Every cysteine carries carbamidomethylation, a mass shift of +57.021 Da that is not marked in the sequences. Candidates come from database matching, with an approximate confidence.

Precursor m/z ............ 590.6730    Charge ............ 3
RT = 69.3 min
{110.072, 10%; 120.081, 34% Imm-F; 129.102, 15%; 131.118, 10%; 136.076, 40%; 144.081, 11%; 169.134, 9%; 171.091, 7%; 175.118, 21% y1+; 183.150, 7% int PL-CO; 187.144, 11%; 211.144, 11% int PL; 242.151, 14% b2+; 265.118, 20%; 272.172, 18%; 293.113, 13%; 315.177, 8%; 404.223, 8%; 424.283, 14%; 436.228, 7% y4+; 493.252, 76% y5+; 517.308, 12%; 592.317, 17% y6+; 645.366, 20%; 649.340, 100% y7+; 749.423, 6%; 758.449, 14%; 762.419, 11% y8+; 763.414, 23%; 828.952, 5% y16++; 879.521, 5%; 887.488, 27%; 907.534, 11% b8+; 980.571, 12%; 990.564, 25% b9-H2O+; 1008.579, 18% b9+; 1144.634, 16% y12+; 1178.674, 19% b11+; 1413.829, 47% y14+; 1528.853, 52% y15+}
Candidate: LQDLRPLATLGVGGFGR
Est. probability: 99%
Modifications: none
Elemental formula: C79H132N24O22
Mass error: +1.3 ppm
Explained intensity: 61%
Bonds covered: 11 of 16

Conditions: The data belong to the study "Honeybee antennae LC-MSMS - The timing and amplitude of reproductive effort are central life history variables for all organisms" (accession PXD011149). The sample under study is from Apis mellifera. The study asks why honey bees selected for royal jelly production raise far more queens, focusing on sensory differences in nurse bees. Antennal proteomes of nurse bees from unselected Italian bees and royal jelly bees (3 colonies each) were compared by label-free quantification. The sample was digested using trypsin. The data come from Q Exactive.